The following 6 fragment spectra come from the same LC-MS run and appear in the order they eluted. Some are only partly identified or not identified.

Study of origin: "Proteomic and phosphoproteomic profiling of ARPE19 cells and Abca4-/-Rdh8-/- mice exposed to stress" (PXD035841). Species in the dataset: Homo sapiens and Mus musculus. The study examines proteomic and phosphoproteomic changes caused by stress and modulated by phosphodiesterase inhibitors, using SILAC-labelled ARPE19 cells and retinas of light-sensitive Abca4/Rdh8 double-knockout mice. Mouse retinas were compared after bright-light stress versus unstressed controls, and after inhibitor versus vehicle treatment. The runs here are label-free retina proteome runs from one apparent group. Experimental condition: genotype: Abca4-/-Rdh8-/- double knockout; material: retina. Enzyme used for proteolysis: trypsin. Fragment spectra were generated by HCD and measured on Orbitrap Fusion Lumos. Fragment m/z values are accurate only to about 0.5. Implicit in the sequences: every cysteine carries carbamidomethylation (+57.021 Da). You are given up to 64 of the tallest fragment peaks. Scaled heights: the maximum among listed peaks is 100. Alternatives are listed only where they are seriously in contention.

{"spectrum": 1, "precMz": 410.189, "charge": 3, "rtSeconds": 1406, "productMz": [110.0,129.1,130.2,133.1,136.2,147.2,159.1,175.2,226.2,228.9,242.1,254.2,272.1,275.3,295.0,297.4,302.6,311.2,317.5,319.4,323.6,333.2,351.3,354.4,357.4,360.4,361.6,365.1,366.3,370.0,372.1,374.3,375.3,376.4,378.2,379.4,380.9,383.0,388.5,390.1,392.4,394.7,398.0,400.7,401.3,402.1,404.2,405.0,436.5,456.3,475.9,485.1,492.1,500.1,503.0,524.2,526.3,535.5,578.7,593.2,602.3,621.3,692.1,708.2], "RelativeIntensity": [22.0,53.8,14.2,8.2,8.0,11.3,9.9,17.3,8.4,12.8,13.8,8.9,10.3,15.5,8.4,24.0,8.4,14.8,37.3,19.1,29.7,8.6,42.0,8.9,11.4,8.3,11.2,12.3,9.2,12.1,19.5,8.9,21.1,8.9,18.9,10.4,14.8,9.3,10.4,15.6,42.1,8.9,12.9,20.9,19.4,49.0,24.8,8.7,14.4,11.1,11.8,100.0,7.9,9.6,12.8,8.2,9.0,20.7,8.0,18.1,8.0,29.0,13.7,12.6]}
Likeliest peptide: none found
Measured neutral mass: 1227.545 Da

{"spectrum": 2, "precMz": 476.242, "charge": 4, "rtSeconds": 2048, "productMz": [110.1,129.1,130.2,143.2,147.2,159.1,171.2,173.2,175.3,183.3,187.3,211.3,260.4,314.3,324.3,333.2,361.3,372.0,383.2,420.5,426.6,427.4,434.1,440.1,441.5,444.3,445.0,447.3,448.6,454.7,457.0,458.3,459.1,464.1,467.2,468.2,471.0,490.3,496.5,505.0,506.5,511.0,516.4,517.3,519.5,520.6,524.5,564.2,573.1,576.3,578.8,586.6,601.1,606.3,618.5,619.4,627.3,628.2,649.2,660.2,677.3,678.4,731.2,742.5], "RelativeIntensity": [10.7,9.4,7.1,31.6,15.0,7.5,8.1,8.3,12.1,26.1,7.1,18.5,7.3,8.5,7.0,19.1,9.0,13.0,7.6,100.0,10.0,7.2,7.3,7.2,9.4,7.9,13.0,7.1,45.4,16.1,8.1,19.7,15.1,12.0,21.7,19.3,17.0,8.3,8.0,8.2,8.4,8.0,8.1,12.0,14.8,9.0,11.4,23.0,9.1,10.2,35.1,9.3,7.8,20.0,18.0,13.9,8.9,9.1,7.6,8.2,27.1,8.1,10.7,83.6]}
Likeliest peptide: none found
Measured neutral mass: 1900.939 Da

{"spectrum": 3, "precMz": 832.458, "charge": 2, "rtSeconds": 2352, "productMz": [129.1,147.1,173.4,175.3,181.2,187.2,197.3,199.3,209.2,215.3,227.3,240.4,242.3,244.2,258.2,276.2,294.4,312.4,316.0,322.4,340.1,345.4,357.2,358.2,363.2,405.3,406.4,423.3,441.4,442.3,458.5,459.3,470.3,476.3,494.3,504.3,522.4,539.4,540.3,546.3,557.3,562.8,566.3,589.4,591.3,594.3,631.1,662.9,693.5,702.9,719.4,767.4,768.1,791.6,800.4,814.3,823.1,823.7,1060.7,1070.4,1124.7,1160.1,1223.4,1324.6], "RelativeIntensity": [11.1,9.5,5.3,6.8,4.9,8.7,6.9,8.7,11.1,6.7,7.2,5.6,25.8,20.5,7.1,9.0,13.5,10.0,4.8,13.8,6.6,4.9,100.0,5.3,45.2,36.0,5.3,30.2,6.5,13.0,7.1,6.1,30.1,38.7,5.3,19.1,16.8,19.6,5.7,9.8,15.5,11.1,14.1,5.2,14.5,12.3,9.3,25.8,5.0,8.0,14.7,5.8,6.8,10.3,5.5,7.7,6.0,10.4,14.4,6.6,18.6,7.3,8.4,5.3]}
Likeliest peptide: unidentified
Measured neutral mass: 1662.901 Da

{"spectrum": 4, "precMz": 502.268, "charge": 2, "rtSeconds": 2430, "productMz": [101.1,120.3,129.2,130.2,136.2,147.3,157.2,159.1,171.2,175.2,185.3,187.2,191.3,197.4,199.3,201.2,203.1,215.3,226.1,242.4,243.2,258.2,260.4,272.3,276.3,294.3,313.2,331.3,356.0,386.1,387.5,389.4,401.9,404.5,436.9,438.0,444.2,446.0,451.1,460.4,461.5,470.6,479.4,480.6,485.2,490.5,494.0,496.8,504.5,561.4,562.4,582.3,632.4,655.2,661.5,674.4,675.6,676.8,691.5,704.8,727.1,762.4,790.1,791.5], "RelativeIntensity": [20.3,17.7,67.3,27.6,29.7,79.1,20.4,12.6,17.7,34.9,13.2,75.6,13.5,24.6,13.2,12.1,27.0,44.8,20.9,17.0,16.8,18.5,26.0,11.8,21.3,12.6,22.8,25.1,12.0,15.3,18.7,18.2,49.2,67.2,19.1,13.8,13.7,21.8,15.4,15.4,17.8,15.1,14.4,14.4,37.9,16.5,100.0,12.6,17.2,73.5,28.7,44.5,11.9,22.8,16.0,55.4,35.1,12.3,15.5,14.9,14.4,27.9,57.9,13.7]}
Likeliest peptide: no confident match
Measured neutral mass: 1002.521 Da

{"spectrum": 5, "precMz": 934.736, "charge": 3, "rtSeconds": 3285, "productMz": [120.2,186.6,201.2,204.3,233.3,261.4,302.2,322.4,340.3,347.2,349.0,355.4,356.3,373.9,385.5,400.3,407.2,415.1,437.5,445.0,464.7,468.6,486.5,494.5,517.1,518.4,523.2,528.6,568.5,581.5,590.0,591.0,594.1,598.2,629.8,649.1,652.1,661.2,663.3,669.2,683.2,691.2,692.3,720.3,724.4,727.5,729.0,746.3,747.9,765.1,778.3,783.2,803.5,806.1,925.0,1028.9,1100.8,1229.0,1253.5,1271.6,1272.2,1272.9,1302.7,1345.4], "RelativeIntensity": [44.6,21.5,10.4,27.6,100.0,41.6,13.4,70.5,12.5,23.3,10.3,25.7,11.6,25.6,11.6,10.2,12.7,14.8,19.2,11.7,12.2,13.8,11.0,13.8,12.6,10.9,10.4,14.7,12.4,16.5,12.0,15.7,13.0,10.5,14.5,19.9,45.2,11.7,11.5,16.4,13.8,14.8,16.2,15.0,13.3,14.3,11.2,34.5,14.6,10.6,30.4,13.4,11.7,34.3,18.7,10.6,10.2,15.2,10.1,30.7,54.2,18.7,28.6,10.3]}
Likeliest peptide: IFSGGDQSFSHYSSPQNCGPPDDFR, fairly high
Measured neutral mass: 2801.186 Da
Marked peaks: {"322.4": "y2", "437.5": "y3", "746.3": "y6", "373.9": "y6++", "803.5": "y7", "1302.7": "y11", "652.1": "y11++", "1271.6": "y23++", "1345.4": "y24++", "261.4": "b2", "233.3": "a2", "120.2": "imm. F"}

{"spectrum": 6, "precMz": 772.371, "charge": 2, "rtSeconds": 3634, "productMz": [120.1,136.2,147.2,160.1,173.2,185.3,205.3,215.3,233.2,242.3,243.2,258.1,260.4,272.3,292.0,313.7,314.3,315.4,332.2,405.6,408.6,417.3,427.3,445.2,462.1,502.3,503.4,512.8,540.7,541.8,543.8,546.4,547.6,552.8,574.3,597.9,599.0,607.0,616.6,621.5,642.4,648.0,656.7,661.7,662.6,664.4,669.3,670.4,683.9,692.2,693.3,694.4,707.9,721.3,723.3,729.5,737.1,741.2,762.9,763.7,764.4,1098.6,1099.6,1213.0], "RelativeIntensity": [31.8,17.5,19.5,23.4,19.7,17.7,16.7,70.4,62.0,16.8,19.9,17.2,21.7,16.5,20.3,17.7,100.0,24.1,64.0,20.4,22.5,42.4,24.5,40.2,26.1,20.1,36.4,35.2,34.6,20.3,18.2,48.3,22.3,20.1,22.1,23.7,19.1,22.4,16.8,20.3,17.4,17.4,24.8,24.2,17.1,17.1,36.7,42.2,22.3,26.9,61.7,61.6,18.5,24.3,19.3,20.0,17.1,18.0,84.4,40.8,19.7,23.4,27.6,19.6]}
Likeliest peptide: no reliable match
Measured neutral mass: 1542.727 Da